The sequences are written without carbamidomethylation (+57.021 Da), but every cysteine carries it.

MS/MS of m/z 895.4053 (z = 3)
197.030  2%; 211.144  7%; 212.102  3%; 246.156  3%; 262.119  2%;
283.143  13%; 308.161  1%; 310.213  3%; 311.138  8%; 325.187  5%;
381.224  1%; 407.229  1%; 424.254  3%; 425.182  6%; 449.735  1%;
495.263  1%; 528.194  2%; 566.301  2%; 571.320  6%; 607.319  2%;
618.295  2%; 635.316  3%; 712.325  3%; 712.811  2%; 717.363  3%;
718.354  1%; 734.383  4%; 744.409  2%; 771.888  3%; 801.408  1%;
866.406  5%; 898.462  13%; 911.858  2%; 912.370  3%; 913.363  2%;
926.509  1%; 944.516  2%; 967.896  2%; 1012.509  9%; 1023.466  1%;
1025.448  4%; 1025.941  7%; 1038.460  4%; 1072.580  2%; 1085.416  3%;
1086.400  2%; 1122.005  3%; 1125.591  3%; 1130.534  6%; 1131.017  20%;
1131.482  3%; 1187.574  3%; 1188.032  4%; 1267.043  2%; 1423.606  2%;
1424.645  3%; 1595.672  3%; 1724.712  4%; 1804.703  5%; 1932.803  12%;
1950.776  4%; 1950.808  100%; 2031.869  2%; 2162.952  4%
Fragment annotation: 381.224 is y3 | 495.263 is y5 | 566.301 is y6 | 866.406 is y9 | 1038.460 is y11 | 1423.606 is y15 | 712.325 is y15²⁺ | 1595.672 is y17 | 1724.712 is y18 | 1950.808 is y20 | 1025.448 is y21²⁺ | 2162.952 is y22 | 1130.534 is y23²⁺ | 311.138 is b2 | 425.182 is b3 | 635.316 is b5 | 734.383 is b6 | 1932.803 is y20-H2O | 2031.869 is y21-H2O | 1122.005 is y23-NH3²⁺ | 618.295 is b5-NH3 | 717.363 is b6-NH3 | 283.143 is a2 | 607.319 is a5 | 211.144 is int(PL) | 212.102 is int(NP) | 262.119 is int(FN) | 310.213 is int(PLV) | 325.187 is int(NPL) | 424.254 is int(NPLV) | 528.194 is int(PEEGD)
Leading candidate: YFNPLVPEEGDGGRDGDGNEAGGPHK, 99%
Modifications: none
Elemental formula: C114H166N34O42
Theoretical neutral mass: 2683.1899 Da
Share of listed intensity explained: 65%
Bonds covered: 13 of 25
Protein: Peptidase M20 domain-containing protein 2 (SMACR_07765, A0A8S8ZP68)
Residues: 337-362
Species: Sordaria macrospora
Observed mass: 2683.194 Da

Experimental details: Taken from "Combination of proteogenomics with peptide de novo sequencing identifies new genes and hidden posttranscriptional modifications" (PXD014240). organism=Sordaria macrospora. Sample conditions: strain: R19027 (wild type); genotype: wild type; genome: PRJNA391581; material: mycelium; time: 7 days; medium: BMM liquid medium; method: trypsin digestion, pH 8. Digest: trypsin.